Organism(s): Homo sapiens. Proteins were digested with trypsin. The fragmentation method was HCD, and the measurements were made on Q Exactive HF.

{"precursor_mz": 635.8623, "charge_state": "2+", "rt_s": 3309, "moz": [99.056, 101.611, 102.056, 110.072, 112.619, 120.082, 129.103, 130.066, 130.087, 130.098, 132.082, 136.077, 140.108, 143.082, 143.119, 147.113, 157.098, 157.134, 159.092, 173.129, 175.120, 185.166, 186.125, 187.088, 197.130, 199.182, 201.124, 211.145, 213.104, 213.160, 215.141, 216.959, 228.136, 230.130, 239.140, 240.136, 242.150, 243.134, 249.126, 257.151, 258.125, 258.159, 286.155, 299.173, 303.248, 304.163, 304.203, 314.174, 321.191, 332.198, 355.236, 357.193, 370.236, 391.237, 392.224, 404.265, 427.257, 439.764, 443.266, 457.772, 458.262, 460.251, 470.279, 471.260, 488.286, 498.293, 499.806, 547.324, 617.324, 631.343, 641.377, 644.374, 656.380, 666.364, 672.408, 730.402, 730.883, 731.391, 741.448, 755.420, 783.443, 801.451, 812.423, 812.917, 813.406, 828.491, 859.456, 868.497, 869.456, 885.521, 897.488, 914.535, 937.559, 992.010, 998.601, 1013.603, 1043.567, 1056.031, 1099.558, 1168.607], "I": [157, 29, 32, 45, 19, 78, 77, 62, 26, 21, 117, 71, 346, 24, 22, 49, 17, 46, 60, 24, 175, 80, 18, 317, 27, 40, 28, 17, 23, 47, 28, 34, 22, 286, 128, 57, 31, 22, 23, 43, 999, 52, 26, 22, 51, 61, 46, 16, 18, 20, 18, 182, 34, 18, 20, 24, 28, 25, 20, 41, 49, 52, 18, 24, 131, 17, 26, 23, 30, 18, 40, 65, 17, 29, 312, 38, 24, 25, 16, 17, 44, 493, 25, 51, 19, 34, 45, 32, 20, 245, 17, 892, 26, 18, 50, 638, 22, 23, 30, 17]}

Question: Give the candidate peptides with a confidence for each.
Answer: AWVLEK(prop)K(prop)ER
Match confidence: 0.90
Other possibilities: none

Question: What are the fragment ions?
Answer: 258.125: b2, 914.535: y6, 1013.603: y7, 801.451: y5, 672.408: y4, 230.130: a2, 357.193: b3, 175.120: y1, 488.286: y3, 185.166: int VL-CO, 304.163: y2, 159.092: W immonium, 213.160: int VL, 783.443: b6, 457.772: y6++, 102.056: E immonium, 427.257: int LEK(prop), 215.141: int LE-CO, 286.155: y2-H2O, 471.260: y3-NH3, 243.134: int LE, 392.224: b6++, 470.279: b4, 498.293: int EK(prop)K(prop), 314.174: int EK(prop)

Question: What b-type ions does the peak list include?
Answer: b2, b3, b4 and b6.

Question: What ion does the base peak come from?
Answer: The peak at m/z 258.125 is assigned to b2, which represents the first 2 residues (AW), charge 1+.

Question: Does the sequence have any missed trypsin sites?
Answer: None were missed.

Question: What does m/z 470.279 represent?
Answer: What appears at m/z 470.279 is b4, namely the first 4 residues (AWVL), charge 1+.